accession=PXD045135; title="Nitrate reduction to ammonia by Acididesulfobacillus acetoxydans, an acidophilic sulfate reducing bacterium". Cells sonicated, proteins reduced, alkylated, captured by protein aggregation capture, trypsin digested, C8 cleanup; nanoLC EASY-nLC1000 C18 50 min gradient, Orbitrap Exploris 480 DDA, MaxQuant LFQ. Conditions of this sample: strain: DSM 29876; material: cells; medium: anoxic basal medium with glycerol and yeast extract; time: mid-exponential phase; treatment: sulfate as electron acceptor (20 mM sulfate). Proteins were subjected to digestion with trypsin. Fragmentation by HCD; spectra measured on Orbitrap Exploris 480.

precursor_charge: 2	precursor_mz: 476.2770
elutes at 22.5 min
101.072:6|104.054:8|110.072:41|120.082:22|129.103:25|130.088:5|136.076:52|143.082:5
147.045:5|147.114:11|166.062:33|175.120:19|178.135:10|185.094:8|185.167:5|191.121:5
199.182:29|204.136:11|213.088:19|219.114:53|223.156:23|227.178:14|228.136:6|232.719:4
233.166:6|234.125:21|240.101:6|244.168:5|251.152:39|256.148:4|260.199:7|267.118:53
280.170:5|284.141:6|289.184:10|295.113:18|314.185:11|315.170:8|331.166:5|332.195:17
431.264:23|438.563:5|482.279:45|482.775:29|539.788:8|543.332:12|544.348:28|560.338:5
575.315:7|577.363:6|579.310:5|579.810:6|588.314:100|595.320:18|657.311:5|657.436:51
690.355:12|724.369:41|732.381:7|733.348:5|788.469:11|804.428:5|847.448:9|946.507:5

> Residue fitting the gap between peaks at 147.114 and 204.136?
The step is 57.022; glycine (G) has residue mass 57.021 and matches it.

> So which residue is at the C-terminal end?
Lysine (K)

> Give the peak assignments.
101.07 [immonium Q]; 104.05 [immonium M]; 129.10 [y1-18]; 130.09 [y1-17]; 136.08 [immonium Y]; 147.11 [y1]; 204.14 [y2]; 267.12 [a2]; 295.11 [b2]; 314.19 [y3-18]; 315.17 [y3-17]; 332.20 [y3]; 431.26 [y4]; 544.35 [y5]; 657.44 [y6]; 788.47 [y7]

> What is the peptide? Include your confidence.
{"YMLLVQGK": "fairly high, 90%"}

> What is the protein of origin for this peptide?
DNA topoisomerase 3 (topB, A0A8S0VX17), residues 615 to 622.